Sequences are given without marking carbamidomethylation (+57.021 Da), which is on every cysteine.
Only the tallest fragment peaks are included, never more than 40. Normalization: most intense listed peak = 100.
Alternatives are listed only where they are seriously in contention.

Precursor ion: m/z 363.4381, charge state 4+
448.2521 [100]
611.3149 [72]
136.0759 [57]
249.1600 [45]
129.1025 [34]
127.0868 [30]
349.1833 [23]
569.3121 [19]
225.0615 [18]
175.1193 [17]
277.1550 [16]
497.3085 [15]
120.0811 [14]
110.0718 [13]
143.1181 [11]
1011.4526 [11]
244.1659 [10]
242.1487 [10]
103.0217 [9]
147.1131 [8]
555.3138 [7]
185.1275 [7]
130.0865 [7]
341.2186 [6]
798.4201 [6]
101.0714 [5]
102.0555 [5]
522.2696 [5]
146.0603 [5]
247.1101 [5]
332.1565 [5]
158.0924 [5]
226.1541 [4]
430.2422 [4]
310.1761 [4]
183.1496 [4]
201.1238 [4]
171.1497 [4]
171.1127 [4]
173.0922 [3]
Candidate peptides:
1) YR(+10.01)TEAHQDVVGR(+10.01), probability 60%
Neutral mass: 1449.723 Da
Peak annotations:
101.0714	Q immonium
102.0555	E immonium
110.0718	H immonium
136.0759	Y immonium
171.1127	y3++
185.1275	y1
242.1487	y2
341.2186	y3
555.3138	y5
1011.4526	b8

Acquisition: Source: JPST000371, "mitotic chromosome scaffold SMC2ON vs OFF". Sample source (organism): Gallus gallus. Sample conditions: material: mitotic chromosome scaffold; silac mix: SMC2 on versus SMC2 off. The protease here was trypsin. Instrument used: LTQ Orbitrap Velos.